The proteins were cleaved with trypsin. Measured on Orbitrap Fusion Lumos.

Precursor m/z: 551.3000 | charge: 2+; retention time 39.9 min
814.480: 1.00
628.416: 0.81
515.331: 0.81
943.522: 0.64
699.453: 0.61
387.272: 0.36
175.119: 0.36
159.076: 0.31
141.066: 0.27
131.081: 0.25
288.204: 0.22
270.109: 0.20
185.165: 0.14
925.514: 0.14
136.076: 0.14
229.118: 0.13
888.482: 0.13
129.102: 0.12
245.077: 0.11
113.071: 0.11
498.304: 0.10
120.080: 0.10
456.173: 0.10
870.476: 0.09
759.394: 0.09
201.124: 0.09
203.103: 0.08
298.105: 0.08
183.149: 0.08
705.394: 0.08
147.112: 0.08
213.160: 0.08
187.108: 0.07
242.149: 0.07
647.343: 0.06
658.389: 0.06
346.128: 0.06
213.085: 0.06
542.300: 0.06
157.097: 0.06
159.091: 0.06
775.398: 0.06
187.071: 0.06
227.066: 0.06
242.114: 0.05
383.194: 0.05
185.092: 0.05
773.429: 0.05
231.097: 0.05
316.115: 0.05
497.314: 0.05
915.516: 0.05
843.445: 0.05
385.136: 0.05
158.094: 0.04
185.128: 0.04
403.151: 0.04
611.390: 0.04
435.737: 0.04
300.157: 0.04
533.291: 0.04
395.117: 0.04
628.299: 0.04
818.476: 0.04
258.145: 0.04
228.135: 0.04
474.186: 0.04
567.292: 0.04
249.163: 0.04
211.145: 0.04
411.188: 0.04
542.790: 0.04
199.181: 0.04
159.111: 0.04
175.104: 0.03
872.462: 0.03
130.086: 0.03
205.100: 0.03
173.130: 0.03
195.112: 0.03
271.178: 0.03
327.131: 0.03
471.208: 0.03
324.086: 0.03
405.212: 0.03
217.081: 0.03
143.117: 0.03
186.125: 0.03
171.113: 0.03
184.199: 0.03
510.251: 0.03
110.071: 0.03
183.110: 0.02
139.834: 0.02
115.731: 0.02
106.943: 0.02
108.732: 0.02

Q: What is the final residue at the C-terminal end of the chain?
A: Arginine, i.e. R.

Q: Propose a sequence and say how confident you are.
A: GTEDALQVLR
Confidence: 0.99
Other possibilities: -

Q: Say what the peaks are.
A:
131.081  a2
141.066  b2-H2O
158.094  y1-NH3
159.076  b2
175.119  y1
185.128  internal AL
185.165  internal VL-CO
187.071  internal DA
203.103  internal TE-CO
213.085  internal TE-H2O
213.160  internal VL
217.081  internal ED-CO
227.066  internal ED-H2O
228.135  internal QV
231.097  internal TE
242.149  internal LQ
245.077  internal ED
270.109  b3-H2O
271.178  y2-NH3
288.204  y2
298.105  internal EDA-H2O
300.157  internal DAL
316.115  internal EDA
346.128  internal TED
385.136  b4-H2O
387.272  y3
403.151  b4
456.173  b5-H2O
474.186  b5
498.304  y4-NH3
515.331  y4
542.300  precursor-H2O++
542.790  precursor-NH3++
611.390  y5-NH3
628.416  y5
699.453  y6
814.480  y7
925.514  y8-H2O
943.522  y8

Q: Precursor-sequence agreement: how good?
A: The calculated m/z is 551.2986, so the error is +2.6 ppm.

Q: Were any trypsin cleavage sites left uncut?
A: No, none.

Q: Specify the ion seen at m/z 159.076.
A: It is b2 at m/z 159.076: the first 2 residues (GT), charge 1+.

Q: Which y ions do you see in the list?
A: y1, y2, y3, y4, y5, y6, y7 and y8.